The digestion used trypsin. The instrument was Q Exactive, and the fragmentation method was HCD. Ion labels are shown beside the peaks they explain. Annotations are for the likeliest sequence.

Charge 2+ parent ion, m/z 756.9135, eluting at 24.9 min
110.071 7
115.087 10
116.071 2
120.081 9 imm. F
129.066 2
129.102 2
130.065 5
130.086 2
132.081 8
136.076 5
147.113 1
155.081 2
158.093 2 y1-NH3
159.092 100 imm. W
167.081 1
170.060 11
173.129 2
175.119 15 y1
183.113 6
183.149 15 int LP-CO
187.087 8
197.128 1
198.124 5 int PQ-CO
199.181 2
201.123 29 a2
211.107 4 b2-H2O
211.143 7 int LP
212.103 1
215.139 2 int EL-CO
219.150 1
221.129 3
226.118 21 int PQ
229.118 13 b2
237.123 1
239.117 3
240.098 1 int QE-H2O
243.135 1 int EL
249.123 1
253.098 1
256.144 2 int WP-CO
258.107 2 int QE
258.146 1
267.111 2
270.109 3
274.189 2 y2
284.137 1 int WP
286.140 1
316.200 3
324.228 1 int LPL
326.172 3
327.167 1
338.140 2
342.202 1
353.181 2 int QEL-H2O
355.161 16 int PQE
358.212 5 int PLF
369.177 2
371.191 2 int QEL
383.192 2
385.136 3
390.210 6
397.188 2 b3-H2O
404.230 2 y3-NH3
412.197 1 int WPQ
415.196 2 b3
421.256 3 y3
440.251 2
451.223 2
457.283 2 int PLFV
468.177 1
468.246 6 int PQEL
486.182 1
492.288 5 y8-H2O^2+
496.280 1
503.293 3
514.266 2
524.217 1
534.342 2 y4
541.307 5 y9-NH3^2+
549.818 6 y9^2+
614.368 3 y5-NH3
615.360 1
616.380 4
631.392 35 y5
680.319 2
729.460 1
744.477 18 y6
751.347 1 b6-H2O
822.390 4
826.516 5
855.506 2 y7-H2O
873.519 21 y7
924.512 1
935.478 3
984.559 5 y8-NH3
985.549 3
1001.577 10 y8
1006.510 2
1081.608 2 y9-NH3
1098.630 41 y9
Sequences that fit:
1) EVWPQELPLFVR (confidence 99%)
Molecular formula: C73H109N17O18; Calculated mass: 1511.8136 Da; Mass error: -0.8 ppm; Intensity explained: 73%; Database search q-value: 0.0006; Measured neutral mass: 1511.812 Da; Order taken from the database: E1-V2
Another precursor seems to contribute: DLLSTYDFPGDDTPIIIGSAR (3+, m/z 756.05): b3 342.20, y4 390.21, y5 503.29, y6 616.38, y7 729.46, y8 826.52